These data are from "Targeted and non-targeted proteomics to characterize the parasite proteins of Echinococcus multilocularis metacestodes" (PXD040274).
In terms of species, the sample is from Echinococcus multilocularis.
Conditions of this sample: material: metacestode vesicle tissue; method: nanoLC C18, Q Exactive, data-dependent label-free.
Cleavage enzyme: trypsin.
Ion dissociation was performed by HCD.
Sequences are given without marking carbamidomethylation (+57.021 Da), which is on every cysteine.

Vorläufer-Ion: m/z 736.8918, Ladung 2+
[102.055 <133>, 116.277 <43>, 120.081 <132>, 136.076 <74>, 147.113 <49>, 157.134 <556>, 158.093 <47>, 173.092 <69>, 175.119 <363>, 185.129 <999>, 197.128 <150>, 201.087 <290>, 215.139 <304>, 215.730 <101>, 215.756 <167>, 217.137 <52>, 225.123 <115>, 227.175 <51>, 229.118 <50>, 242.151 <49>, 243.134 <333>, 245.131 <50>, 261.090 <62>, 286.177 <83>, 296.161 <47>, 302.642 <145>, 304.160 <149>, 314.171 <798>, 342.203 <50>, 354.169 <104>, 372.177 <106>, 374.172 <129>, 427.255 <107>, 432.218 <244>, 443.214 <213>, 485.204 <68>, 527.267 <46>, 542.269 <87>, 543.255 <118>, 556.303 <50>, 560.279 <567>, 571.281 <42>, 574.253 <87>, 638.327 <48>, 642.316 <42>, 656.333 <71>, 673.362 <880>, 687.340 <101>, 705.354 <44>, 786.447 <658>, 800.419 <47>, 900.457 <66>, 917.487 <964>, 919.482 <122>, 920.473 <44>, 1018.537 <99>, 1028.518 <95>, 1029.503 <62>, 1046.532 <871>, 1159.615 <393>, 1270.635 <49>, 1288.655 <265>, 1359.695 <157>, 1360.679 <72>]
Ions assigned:
175.119	y1
304.160	y2
432.218	y3
560.279	y4
673.362	y5
786.447	y6
917.487	y7
1046.532	y8
1159.615	y9
1288.655	y10
1359.695	y11
185.129	b2
314.171	b3
427.255	b4
556.303	b5
687.340	b6
800.419	b7
158.093	y1-NH3
542.269	y4-H2O
543.255	y4-NH3
656.333	y5-NH3
900.457	y7-NH3
1028.518	y8-H2O
1029.503	y8-NH3
1270.635	y10-H2O
296.161	b3-H2O
157.134	a2
286.177	a3
173.092	int. AE-CO
201.087	int. AE
215.139	int. EL-CO
217.137	int. ML-CO
225.123	int. EL-H2O
227.175	int. LL
242.151	int. LQ
243.134	int. EL
245.131	int. ML
261.090	int. EM
354.169	int. ELE-H2O
372.177	int. ELE
374.172	int. LEM
443.214	int. AELE
102.055	imm. E
Top candidate: IAELEMLLQQER
How sure: high, 99%
Mods: none
Molecular formula: C63H109N17O21S
Theoretical neutral mass: 1471.7705 Da
Precursor error: -1.0 ppm
Explained intensity: 87%
Cleavages seen: 11 of 11
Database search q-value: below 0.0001
Precursor neutral mass: 1471.769 Da
Order not shown by the fragments: none